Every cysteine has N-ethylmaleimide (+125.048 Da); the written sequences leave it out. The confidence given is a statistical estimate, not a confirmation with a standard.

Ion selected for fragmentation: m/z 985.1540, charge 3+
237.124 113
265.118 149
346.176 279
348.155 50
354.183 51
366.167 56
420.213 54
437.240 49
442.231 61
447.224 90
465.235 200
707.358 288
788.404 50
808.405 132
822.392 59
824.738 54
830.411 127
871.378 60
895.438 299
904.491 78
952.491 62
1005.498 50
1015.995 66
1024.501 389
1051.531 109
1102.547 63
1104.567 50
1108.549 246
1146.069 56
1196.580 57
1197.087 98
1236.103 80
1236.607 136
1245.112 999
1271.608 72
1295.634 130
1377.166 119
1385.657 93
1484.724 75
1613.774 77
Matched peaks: 707.358 y6, 354.183 y6 2+, 808.405 y7, 895.438 y8, 1051.531 y10, 1108.549 y11, 1271.608 y12, 1385.657 y13, 1484.724 y14, 1613.774 y15, 1024.501 y19 2+, 1102.547 y21 2+, 1146.069 y22 2+, 1196.580 y23 2+, 1245.112 y24 2+, 1295.634 y25 2+, 1377.166 y26 2+, 465.235 b4, 1015.995 y19-NH3 2+, 1236.103 y24-H2O 2+, 1236.607 y24-NH3 2+, 346.176 b3-H2O, 447.224 b4-H2O, 437.240 a4, 237.124 int. TY-CO, 265.118 int. TY, 348.155 int. TYT-H2O, 366.167 int. TYT, 442.231 int. VEVN, 1197.087 y23 2+ isotope
Match: VTYTPTSGVPHTVEVNYGGVSTPNSPHR
Confidence: very high, 99%
PTMs: none
Molecular formula: C129H197N37O43
Calculated monoisotopic mass: 2952.4366 Da
Mass error: +1.2 ppm
Intensity explained: 88%
Bond coverage: 16 of 27
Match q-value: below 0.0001
Protein: Filamin-A (cher, Q9VEN1)
Residues: 704-731
Order taken from the database: V1-T2, G8-V9, P10-V13, G19-V20, P23-R28

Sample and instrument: This sample is of Drosophila melanogaster origin. The sample: strain: S2R+; material: cells; genotype: control knockdown (lacZ dsRNA). Proteins were digested with trypsin. The instrument was Q Exactive Plus, and the fragmentation method was HCD.